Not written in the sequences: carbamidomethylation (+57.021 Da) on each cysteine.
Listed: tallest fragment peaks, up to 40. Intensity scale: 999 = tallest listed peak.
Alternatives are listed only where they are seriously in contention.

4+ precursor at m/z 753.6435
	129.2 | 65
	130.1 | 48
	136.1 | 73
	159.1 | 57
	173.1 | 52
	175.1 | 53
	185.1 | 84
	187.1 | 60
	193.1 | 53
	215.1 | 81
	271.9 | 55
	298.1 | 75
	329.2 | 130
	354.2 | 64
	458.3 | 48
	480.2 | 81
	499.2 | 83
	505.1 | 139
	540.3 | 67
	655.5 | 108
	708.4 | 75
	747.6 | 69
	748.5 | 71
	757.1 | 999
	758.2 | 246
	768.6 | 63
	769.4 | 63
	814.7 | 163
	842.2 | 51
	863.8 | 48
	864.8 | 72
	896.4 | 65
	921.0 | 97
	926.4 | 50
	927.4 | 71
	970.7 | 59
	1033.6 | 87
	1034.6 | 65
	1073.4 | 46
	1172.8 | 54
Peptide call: ITTAGPGAQEFVLVDPGGMHHQLGVGLPGR
Est. probability: 0.99
Chemical formula: C133H211N39O39S
Monoisotopic mass: 3010.5447 Da
Cleavages seen: 14 of 29
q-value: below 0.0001
Source protein: UDP-N-acetylmuramoyl-L-alanyl-D-glutamate--2,6-diaminopimelate ligase (murE, A0R021)
Residues: 293-322
Taxon: Mycolicibacterium smegmatis
Observed mass: 3010.545 Da
Ion assignments: 175.1 is y1, 187.1 is a2, 215.1 is b2 or y2-NH3, 298.1 is b3-H2O, 329.2 is y3, 499.2 is y5, 505.1 is y15^3+, 655.5 is y7, 708.4 is y14^2+, 757.1 is y15^2+, 768.6 is y8, 814.7 is y16^2+, 863.8 is y17^2+, 896.4 is y9, 921.0 is y18^2+, 926.4 is b10, 1033.6 is y10, 1034.6 is y10 13C, 1073.4 is b11

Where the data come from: Organism of origin: Mycolicibacterium smegmatis. Experimental condition: material: whole cells; medium: Middlebrook 7H9; time: mid-exponential phase (OD600 0.8); genotype: nagA deletion mutant. Protein cleavage by trypsin. Mass spectrometer: Orbitrap Fusion. Fragments were measured at unit resolution, so match them within 0.5 m/z.